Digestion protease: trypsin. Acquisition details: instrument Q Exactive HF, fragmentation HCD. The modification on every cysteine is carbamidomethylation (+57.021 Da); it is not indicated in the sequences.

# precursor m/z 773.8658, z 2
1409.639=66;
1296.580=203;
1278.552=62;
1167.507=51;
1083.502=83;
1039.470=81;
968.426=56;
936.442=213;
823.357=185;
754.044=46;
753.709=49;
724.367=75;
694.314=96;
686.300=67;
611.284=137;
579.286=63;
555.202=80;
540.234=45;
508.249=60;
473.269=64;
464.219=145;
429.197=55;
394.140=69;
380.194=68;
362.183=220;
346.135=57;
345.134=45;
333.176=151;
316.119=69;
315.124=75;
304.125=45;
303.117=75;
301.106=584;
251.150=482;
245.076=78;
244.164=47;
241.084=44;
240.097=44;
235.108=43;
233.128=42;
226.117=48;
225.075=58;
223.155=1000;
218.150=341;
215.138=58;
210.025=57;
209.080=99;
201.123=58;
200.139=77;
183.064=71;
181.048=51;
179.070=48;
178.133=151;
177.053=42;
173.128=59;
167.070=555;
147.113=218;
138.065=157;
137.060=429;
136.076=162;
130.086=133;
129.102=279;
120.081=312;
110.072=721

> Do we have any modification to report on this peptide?
No.

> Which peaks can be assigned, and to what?
147.113 (y1 +K) | 218.150 (y2 +A) | 333.176 (y3 +D) | 464.219 (y4 +M) | 611.284 (y5 +F) | 724.367 (y6 +L) | 968.426 (y8 +DE) | 1039.470 (y9 +A) | 1296.580 (y11 +EQ) | 1409.639 (y12 +I) | 251.150 (b2 +HI) | 380.194 (b3 +E) | 508.249 (b4 +Q) | 579.286 (b5 +A) | 694.314 (b6 +D) | 823.357 (b7 +E) | 936.442 (b8 +L) | 1083.502 (b9 +F) | 129.102 (y1-H2O) | 130.086 (y1-NH3) | 200.139 (y2-H2O) | 201.123 (y2-NH3) | 1278.552 (y11-H2O) | 362.183 (b3-H2O) | 223.155 (a2) | 245.076 (DE internal) | 394.140 (FMD internal) | 429.197 (ADEL internal) | 110.072 (immonium H) | 120.081 (immonium F)

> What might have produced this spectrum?
HIEQADELFMDAK
Chance of being right: 99%

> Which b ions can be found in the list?
b2, b3, b4, b5, b6, b7, b8 and b9.

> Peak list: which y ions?
y1, y2, y3, y4, y5, y6, y8, y9, y11 and y12.